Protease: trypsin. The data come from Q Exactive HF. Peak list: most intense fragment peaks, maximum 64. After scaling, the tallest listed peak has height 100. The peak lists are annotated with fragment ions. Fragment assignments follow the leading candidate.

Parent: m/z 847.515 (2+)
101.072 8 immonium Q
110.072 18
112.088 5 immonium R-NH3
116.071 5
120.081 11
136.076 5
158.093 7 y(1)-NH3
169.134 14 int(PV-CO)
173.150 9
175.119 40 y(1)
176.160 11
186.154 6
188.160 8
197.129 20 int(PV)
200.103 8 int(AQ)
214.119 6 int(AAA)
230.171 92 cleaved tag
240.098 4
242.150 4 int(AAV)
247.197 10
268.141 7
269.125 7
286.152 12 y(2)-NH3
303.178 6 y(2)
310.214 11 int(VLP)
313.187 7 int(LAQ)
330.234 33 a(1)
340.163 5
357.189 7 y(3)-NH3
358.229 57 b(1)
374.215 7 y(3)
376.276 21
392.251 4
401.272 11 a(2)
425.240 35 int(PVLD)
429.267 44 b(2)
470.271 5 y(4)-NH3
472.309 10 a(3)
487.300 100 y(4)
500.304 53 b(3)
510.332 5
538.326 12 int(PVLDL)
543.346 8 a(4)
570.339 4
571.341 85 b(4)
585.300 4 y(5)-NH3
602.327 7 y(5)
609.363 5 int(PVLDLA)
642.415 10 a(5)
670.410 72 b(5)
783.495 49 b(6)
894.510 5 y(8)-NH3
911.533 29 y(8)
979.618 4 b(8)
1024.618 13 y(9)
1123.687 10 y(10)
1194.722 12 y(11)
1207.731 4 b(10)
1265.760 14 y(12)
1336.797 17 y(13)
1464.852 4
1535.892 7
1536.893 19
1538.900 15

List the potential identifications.
1. (+229.16)-QAAAVLPVLDLAQR	very high

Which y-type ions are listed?
y1, y2, y3, y4, y5, y8, y9, y10, y11, y12 and y13.

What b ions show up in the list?
b1, b2, b3, b4, b5, b6, b8 and b10.

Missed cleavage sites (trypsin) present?
The peptide contains none.